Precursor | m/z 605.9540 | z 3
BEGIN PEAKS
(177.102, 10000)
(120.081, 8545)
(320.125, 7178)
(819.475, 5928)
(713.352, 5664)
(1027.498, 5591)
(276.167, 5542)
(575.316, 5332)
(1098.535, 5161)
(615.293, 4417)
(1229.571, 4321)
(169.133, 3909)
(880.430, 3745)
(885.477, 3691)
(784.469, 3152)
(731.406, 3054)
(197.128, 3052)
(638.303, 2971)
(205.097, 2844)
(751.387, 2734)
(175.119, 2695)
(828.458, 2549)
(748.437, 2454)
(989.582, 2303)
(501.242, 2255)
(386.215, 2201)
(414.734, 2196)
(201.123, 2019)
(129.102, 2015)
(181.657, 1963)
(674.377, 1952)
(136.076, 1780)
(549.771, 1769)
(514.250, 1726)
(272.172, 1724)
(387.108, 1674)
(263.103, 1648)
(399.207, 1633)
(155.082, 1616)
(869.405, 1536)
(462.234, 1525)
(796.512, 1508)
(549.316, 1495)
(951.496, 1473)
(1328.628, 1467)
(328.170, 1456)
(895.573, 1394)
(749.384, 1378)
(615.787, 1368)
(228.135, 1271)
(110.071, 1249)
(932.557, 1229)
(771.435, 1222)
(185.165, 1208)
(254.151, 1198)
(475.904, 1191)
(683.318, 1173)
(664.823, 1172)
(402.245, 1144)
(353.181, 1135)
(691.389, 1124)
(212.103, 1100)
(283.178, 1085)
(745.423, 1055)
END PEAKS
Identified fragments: 177.102 -> a2; 120.081 -> immonium F; 320.125 -> b3; 713.352 -> y12²⁺; 1027.498 -> y8; 1098.535 -> y9; 615.293 -> y10²⁺; 1229.571 -> y10; 169.133 -> PV-CO internal; 880.430 -> y7; 197.128 -> PV internal; 638.303 -> y5; 205.097 -> b2; 751.387 -> y6; 175.119 -> y1; 501.242 -> y4; 386.215 -> y3; 549.771 -> y9²⁺; 514.250 -> y8²⁺; 272.172 -> y2; 263.103 -> FD internal; 399.207 -> APVM internal; 328.170 -> PVM internal; 110.071 -> immonium H; 664.823 -> y11²⁺; 212.103 -> NP internal
ID: GFDAPVMAFELHDNPR (confident)
Elemental formula: C81H118N22O24S; Monoisotopic mass: 1814.8410 Da; Precursor mass error: -0.5 ppm; Matched intensity: 54%; Bonds covered: 14 of 15; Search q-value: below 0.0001; Protein's organism: Mycobacterium tuberculosis; Neutral mass: 1814.840 Da

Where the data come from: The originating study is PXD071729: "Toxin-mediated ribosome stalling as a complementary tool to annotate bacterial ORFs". The sample is from Mycobacterium tuberculosis H37Rv. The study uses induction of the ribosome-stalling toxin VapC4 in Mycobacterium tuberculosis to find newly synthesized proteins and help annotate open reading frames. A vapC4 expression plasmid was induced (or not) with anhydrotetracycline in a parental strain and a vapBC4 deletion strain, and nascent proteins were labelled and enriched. Proteins were subjected to digestion with trypsin. Source instrument: Orbitrap Eclipse.